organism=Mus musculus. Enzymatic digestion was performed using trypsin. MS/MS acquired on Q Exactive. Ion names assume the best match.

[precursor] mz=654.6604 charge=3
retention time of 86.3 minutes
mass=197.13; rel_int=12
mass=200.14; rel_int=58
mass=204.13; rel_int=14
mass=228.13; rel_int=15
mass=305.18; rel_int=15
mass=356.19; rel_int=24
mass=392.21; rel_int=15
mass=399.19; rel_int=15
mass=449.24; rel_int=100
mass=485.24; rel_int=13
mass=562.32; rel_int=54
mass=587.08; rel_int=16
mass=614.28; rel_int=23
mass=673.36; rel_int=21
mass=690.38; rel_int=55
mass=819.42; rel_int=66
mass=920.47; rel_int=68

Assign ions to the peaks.
200.14	a2
204.13	y2
228.13	b2
305.18	y3
356.19	b3
392.21	y4
449.24	y5
485.24	b4
562.32	y6
614.28	b5
673.36	y7-NH3
690.38	y7
819.42	y8
920.47	y9

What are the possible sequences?
1. NLQEEISDLTEQLGSTGK	99%

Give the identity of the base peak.
What appears at m/z 449.24 is y5, namely the last 5 residues (GSTGK), charge 1+.